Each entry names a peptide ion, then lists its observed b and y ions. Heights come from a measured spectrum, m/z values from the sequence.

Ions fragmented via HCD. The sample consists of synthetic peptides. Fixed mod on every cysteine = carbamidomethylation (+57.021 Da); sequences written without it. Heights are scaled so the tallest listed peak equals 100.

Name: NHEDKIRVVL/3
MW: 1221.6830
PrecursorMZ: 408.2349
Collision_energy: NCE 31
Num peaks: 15
132.10 92 y1
231.17 11 y2
252.11 98 b2
364.26 7 y6++
381.15 34 b3
421.78 5 y7++
447.23 100 b7++
486.34 74 y4
496.18 31 b4
496.77 27 b8++
546.30 19 b9++
554.83 16 y9++
599.42 71 y5
842.55 8 y7
971.59 7 y8

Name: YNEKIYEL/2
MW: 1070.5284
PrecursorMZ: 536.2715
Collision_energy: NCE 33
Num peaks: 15
132.10 100 y1
261.14 8 y2
268.13 4 b4++
278.11 43 b2
406.20 17 b6++
407.16 29 b3
424.21 8 y3
535.25 17 b4
537.29 2 y4
648.34 58 b5
665.39 19 y5
794.43 40 y6
811.40 29 b6
908.47 71 y7
940.44 22 b7

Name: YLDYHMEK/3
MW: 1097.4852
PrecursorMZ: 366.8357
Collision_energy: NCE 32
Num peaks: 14
147.11 89 y1
272.63 47 y4++
276.16 28 y2
277.15 10 b2
354.16 43 y5++
392.18 6 b3
407.20 100 y3
411.68 29 y6++
412.18 9 b6++
468.22 10 y7++
544.25 93 y4
707.32 43 y5
822.35 68 y6
823.34 25 b6

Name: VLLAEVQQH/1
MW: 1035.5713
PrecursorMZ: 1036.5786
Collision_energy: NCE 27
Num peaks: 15
156.08 37 y1
213.16 13 b2
284.14 34 y2
326.24 29 b3
397.28 30 b4
412.19 79 y3
511.26 73 y4
526.32 100 b5
625.39 81 b6
640.30 31 y5
711.34 48 y6
753.45 61 b7
824.43 29 y7
881.51 63 b8
937.51 10 y8

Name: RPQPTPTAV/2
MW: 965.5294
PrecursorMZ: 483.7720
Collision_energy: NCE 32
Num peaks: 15
118.09 47 y1
189.12 45 y2
240.14 3 b4++
254.16 27 b2
290.17 2 y3
290.66 28 b5++
339.19 3 b6++
382.22 27 b3
387.22 19 y4
389.71 6 b7++
425.23 3 b8++
479.27 2 b4
580.32 100 b5
778.42 77 b7
849.46 57 b8